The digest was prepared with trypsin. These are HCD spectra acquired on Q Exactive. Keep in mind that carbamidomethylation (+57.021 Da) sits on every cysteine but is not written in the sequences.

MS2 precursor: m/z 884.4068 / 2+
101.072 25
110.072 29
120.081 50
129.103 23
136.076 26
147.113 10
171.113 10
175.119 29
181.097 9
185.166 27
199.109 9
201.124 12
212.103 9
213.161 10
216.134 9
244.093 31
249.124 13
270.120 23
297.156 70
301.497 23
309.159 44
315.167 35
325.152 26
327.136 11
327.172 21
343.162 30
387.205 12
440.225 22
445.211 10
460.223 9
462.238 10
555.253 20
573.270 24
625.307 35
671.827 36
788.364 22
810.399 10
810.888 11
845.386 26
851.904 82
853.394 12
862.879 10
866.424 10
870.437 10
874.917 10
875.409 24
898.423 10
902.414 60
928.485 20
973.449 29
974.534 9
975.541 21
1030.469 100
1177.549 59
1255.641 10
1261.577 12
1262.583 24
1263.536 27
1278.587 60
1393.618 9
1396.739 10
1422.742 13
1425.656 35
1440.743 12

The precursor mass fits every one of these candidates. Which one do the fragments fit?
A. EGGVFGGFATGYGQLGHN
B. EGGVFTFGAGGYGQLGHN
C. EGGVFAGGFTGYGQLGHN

B, that is, EGGVFTFGAGGYGQLGHN.

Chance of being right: 99%
Ions assigned:
  270.120 y2
  440.225 y4
  625.307 y6
  788.364 y7
  845.386 y8
  902.414 y9
  973.449 y10
  1030.469 y11
  1177.549 y12
  1278.587 y13
  1425.656 y14
  244.093 b3
  343.162 b4
  810.888 y17-H2O++
  325.152 b4-H2O
  573.270 b6-H2O
  315.167 a4
  875.409 p-H2O++
  171.113 internal-LG
  249.124 internal-FT
  462.238 internal-YGQL
  101.072 Imm-Q
  110.072 Imm-H
  120.081 Imm-F
  136.076 Imm-Y